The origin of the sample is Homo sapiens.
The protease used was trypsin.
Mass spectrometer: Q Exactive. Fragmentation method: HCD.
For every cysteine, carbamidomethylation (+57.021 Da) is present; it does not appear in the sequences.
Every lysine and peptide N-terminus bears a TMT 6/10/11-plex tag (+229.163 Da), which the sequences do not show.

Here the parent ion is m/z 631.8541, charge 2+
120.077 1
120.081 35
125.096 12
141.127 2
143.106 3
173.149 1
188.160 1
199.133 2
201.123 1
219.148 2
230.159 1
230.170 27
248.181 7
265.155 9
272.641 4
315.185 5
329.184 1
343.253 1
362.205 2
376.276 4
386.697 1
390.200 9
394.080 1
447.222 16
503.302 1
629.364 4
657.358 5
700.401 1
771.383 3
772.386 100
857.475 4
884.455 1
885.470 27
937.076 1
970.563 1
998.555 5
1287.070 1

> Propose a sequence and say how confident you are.
CGPIDLLFV, 0.99

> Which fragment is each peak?
265.16 y2; 390.20 b1; 447.22 b2; 657.36 b4; 772.39 b5; 885.47 b6; 998.56 b7; 362.21 a1; 629.36 a4; 857.48 a6; 970.56 a7; 120.08 Imm-F; 230.17 tag ion

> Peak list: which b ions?
b1, b2, b4, b5, b6 and b7.

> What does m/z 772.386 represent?
The peak at m/z 772.386 is assigned to b5, which represents the first 5 residues (CGPID), charge 1+.

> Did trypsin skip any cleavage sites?
Zero.